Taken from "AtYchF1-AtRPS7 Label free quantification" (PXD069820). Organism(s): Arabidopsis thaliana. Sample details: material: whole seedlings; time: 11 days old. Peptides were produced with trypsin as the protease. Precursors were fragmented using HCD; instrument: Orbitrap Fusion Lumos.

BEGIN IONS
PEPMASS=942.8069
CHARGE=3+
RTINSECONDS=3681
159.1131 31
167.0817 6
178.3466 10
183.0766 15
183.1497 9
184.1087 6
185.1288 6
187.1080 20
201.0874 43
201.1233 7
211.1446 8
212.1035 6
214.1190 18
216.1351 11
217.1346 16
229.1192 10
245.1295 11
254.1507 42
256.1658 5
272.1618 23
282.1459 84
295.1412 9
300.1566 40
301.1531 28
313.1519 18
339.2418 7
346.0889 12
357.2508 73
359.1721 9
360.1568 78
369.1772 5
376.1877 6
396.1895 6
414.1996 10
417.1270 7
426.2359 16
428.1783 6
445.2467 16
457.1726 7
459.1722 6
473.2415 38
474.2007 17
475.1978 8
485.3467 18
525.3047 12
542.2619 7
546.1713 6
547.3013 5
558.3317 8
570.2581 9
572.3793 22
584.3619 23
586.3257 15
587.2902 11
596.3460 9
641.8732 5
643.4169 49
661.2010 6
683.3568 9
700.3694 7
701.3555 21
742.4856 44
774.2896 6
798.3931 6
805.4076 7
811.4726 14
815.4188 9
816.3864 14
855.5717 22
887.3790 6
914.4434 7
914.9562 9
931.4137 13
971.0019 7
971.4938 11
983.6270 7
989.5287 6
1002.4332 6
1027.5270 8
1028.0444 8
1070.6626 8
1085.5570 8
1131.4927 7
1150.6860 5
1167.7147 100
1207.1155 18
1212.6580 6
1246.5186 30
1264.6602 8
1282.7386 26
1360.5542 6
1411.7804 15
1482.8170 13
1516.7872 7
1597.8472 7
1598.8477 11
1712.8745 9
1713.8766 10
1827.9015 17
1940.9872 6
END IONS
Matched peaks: 159.11 internal SV-CO, 183.08 b2-H2O, 183.15 internal PL-CO, 184.11 internal NP-CO, 187.11 internal SV, 201.09 b2, 201.12 internal DL-CO, 211.14 internal PL, 212.10 internal NP, 214.12 internal VN, 216.14 internal SK, 217.13 internal PF-CO, 229.12 internal DL, 245.13 internal PF, 272.16 a3, 282.15 b3-H2O, 295.14 internal PSQ-H2O, 300.16 b3, 301.15 internal SVN, 313.15 internal PSQ, 339.24 y3-H2O, 346.09 internal DDD, 357.25 y3, 359.17 internal NPF, 360.16 internal PFD, 376.19 internal FDL, 396.19 b4-H2O, 414.20 b4, 417.13 internal DDDA, 426.24 internal PSQI, 428.18 internal DPSQ, 459.17 internal LDDD, 473.24 internal PFDL, 474.20 internal NPFD, 485.35 y4, 525.30 internal PSQIV, 572.38 y5, 584.36 y11²⁺, 586.33 internal PFDLL, 596.35 internal PSQIVA, 641.87 y12²⁺, 643.42 y6, 701.36 internal PFDLLD, 742.49 y7, 855.57 y8, 971.00 y18²⁺, 983.63 y9, 1070.66 y10, 1150.69 y11-NH3, 1167.71 y11, 1207.12 y22²⁺, 1282.74 y12, 1411.78 y13, 1482.82 y14, 1597.85 y15, 1598.85 y15 M+1, 1712.87 y16, 1713.88 y16 M+1, 1827.90 y17, 1940.99 y18
Best match: [Acetyl]-ASVNPFDLLDDDAEDPSQIVASKPLK
Estimated confidence: 0.99
Other contenders: none in contention
Elemental formula: C124H196N30O45; Bond coverage: 19 of 25; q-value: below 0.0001; Precursor neutral mass: 2825.399 Da